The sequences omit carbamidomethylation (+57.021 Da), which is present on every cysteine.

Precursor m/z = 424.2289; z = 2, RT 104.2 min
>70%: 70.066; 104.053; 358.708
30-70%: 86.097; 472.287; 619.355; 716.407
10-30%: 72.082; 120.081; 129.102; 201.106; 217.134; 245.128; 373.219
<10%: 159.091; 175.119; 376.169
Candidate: MPFVTPR
Posterior probability: 95%
Other contenders: -
PTMs: none; Mass error: +1.2 ppm; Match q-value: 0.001; Organism: Pseudomonas putida; Precursor neutral mass: 846.443 Da; Stretches of unproven order: T5-P6
Annotation: 175.12 -> y1, 373.22 -> y3, 472.29 -> y4, 619.36 -> y5, 716.41 -> y6, 358.71 -> y6^2+, 376.17 -> b3, 201.11 -> a2, 217.13 -> internal PF-CO, 245.13 -> internal PF, 70.07 -> imm. P, 72.08 -> imm. V, 104.05 -> imm. M, 120.08 -> imm. F

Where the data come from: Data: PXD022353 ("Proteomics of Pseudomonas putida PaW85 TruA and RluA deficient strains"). The sample analysed here came from Pseudomonas putida KT2440. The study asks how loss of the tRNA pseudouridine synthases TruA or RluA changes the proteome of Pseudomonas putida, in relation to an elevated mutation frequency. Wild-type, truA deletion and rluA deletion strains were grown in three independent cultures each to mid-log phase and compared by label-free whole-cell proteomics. Sample details: strain: PaW85 (KT2440 isogenic); material: whole cells; genotype: truA deletion; medium: M9 glucose + casamino acids; time: mid-log phase. Enzyme: trypsin. The data come from LTQ Orbitrap XL.